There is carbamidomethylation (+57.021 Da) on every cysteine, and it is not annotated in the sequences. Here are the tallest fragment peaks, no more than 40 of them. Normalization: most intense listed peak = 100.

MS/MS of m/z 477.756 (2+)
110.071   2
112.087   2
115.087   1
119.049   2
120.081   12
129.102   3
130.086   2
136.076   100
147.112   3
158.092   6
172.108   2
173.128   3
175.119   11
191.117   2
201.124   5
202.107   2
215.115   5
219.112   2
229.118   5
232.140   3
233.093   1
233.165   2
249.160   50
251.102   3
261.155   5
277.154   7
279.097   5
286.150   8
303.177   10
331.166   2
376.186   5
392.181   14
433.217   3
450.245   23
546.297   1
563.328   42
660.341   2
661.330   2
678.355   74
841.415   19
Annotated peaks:
112.09 R-NH3 immonium
120.08 F immonium
136.08 Y immonium
158.09 y1-NH3
175.12 y1
191.12 internal-FA-CO
201.12 internal-DI-CO
215.12 y2-NH3
219.11 internal-FA
229.12 internal-DI
232.14 y2
249.16 a2
251.10 internal-YD-CO
277.15 b2
279.10 internal-YD
286.15 y3-NH3
303.18 y3
331.17 y6-NH3^2
376.19 internal-DIF
392.18 b3
433.22 y4-NH3
450.25 y4
546.30 y5-NH3
563.33 y5
660.34 y6-H2O
661.33 y6-NH3
678.36 y6
841.42 y7
ID: LYDIFAGR 99%
Formula: C45H67N11O12
Theoretical neutral mass: 953.4971 Da
Bond coverage: 7 of 7
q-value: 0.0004
Source protein: Glycerol-3-phosphate dehydrogenase (DASC09_049870, A0AAV5QS06)
Neutral mass: 953.497 Da
Residues the ladder does not order: none

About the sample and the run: Sample origin: Saccharomycopsis capsularis. Recorded for this sample: strain: CBS5638; material: cells; time: 3 days (vegetative growth); medium: YPD agar. Cleaved with trypsin. Tandem mass spectra were obtained on Q Exactive. Peaks come from MaxQuant's processed lists, in which most multiply charged fragments are given as 1+.